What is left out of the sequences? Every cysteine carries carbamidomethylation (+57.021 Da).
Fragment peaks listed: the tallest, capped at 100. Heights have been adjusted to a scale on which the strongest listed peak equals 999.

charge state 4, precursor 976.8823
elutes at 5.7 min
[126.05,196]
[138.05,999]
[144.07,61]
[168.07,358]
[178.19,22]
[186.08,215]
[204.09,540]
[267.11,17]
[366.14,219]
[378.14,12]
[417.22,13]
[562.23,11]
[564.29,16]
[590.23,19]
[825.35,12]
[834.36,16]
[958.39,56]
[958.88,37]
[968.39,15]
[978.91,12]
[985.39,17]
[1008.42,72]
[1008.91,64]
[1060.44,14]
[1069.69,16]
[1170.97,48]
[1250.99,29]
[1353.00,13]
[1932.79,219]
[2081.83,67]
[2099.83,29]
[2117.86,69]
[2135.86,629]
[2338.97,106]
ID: HEEGHMLNCTCFGQGR, glycosylated (about 1972 Da of glycan, composition uncertain) (0.90)
Neutral mass: 3903.500 Da
Peaks accounted for:
HexNAc fragment 138.05
HexNAc fragment 144.07
HexNAc-2H2O 168.07
HexNAc-H2O 186.08
HexNAc 204.09
b_2 267.11
HexHexNAc 366.14
b_3-H2O 378.14
y_4 417.22
a_5 562.23
y_5 564.29
b_5 590.23
y_7 825.35
b_7 834.36
y_8 985.39
Y3++ 1250.99
Y0 1932.79
Y1 2135.86
Y2 2338.97

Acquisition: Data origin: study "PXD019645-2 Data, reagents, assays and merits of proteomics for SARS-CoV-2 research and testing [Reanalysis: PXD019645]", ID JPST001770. Proteolysis was carried out with trypsin. The mass spectrometer used for acquisition was Orbitrap Fusion Lumos.